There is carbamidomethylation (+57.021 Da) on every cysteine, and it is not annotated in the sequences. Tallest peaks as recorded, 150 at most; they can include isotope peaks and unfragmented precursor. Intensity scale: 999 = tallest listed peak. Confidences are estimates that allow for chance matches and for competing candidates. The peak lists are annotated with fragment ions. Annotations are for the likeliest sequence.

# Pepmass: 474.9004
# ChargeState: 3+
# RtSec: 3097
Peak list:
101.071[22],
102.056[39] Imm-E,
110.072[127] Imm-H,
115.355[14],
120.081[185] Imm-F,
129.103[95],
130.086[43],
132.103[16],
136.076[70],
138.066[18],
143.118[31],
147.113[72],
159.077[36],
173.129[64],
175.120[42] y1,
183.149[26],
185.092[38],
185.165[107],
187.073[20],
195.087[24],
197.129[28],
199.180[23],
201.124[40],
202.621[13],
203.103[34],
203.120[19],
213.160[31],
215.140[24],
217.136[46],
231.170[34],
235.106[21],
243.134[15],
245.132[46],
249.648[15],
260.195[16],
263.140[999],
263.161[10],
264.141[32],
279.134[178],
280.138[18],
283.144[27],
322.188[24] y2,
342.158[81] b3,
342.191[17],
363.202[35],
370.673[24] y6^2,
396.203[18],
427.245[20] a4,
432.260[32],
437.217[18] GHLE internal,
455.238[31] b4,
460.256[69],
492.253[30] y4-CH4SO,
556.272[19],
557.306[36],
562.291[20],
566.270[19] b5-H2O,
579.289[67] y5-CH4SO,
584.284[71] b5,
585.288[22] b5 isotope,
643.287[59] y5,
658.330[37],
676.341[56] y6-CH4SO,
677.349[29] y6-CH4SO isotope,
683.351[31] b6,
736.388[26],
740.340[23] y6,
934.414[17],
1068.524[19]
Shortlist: {"FGHLEVPSSM[+15.9949]FR": "99%"}
PTMs: oxidation on M10
Intensity explained: 27%
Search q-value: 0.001
Order not shown by the fragments: F1-H3, S8-M10

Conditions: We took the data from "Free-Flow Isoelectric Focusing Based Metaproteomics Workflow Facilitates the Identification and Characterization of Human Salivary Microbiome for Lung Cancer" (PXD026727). The proteins were cleaved with trypsin. Instrument: Q Exactive Plus (fragmentation by HCD).